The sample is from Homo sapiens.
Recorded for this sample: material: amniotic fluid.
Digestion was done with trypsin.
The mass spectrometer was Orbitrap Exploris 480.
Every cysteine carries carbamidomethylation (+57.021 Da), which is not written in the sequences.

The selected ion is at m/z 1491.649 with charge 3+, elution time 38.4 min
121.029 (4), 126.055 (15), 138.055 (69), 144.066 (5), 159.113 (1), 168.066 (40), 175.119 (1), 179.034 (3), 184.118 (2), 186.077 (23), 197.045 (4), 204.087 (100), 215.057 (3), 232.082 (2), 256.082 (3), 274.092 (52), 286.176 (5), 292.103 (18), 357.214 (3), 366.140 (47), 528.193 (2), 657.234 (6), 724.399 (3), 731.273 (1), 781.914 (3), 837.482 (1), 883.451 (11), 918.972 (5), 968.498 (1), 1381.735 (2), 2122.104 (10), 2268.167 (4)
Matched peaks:
HexNAc oxonium: 204.087
HexNAc fragment oxonium: 138.055
NeuAc-H2O oxonium: 274.092
HexHexNAc oxonium: 366.140
HexNAc-2H2O oxonium: 168.066
HexNAc-H2O oxonium: 186.077
NeuAc oxonium: 292.103
Y1+: 2122.104
HexHexNAcNeuAc oxonium: 657.234
HexNAc fragment oxonium: 144.066
b3+: 286.176
Y1+Fuc+: 2268.167
y15++: 781.914
y6+: 724.399
b4+: 357.214
Hex2HexNAc oxonium: 528.193
y7+: 837.482
b11+: 968.498
y1+: 175.119
a2+: 159.113
Shortlist:
* SVVAPATDGGLN(HexNAc5Hex5Fuc1NeuAc2)LTSTFLR: probable
PTMs: an N-glycan of composition HexNAc5Hex5Fuc1NeuAc2 on N12
Formula: C182H298N30O98
Calculated mass: 4471.9257 Da
Backbone bonds with an ion: 6 of 18
Source protein: Prostaglandin-H2 D-isomerase (PTGDS, P41222)
Protein positions: 67-85
Neutral mass: 4471.925 Da
Order not fixed by the main ion series: S1-V3, P5-L11, T14-L18